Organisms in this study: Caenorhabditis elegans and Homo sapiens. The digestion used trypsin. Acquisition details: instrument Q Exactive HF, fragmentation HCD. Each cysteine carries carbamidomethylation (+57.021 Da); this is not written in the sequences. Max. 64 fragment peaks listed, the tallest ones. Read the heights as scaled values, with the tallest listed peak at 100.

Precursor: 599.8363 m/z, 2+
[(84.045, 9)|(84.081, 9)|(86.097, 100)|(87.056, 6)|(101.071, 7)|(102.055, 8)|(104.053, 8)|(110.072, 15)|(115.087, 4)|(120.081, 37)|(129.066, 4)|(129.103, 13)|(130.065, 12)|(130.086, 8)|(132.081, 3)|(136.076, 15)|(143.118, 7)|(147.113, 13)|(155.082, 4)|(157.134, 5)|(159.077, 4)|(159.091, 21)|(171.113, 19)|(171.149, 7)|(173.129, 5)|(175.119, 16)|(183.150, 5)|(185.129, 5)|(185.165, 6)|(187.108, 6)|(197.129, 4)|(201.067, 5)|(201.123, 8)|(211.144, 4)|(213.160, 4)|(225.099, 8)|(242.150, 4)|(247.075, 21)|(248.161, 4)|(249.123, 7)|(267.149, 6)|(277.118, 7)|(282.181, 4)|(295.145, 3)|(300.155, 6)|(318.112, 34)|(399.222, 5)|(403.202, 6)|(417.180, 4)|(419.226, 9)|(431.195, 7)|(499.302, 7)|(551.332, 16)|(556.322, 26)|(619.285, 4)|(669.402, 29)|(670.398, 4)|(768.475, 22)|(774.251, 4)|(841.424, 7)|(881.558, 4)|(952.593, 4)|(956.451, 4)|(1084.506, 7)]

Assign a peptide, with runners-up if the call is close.
1. MDAIVIGPGLGR [confident]

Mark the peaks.
imm. L/I at 86.10 | imm. M at 104.05 | int(IG-CO) at 143.12 | int(GP) at 155.08 | int(AI-CO) at 157.13 | int(IG) at 171.11 | y1 at 175.12 | int(AI) at 185.13 | int(IV-CO) at 185.17 | int(IV) at 213.16 | b2 at 247.08 | int(DAI) at 300.16 | b3 at 318.11 | int(DAIV) at 399.22 | a4 at 403.20 | b4 at 431.20 | y5 at 499.30 | y6 at 556.32 | y7 at 669.40 | y8 at 768.48 | y9 at 881.56 | y10 at 952.59

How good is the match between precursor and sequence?
m/z (calc) = 599.8343; error = +3.4 ppm.

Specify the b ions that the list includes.
b2, b3 and b4.

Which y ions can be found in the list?
y1, y5, y6, y7, y8, y9 and y10.